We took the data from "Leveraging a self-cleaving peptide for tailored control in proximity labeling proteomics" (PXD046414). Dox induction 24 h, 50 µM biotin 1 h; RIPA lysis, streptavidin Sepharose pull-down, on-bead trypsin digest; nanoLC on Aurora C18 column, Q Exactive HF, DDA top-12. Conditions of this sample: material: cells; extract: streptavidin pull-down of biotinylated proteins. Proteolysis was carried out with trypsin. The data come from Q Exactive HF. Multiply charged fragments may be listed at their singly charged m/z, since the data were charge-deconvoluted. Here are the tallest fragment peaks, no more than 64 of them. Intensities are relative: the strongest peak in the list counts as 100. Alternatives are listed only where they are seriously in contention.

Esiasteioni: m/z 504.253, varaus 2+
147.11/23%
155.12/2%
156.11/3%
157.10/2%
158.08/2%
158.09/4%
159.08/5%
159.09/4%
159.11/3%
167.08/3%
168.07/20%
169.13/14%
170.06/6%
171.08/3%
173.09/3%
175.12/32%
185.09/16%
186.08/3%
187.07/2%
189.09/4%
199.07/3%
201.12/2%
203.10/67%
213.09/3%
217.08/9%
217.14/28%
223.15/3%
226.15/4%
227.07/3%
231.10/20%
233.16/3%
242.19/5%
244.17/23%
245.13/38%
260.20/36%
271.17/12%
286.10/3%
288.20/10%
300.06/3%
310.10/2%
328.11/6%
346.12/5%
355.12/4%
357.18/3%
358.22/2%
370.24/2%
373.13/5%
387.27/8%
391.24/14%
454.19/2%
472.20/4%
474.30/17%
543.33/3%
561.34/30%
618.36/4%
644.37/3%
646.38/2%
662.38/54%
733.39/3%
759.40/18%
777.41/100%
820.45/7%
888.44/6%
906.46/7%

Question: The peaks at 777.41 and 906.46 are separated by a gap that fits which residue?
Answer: Gap: 129.05 | Match: glutamate (E) | Residue mass: 129.04

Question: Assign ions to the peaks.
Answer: 158.09 y1-NH3, 171.08 int(TS-H2O), 175.12 y1, 189.09 int(TS), 199.07 int(DT-H2O), 203.10 a2, 213.09 b2-H2O, 217.08 int(DT), 231.10 b2, 271.17 y2-NH3, 288.20 y2, 328.11 b3-H2O, 346.12 b3, 370.24 y3-NH3, 387.27 y3, 474.30 y4, 543.33 y5-H2O, 561.34 y5, 644.37 y6-H2O, 662.38 y6, 759.40 y7-H2O, 777.41 y7, 888.44 y8-H2O, 906.46 y8

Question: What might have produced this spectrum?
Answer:
1. TEDTSSVLR (near certain)

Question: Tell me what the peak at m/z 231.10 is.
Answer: For m/z 231.10, the assignment is b2: the first 2 residues (TE), charge 1+.

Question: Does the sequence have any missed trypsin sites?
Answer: None were missed.

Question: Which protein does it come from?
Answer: Propionyl-CoA carboxylase alpha chain, mitochondrial (PCCA, P05165), residues 655 to 663.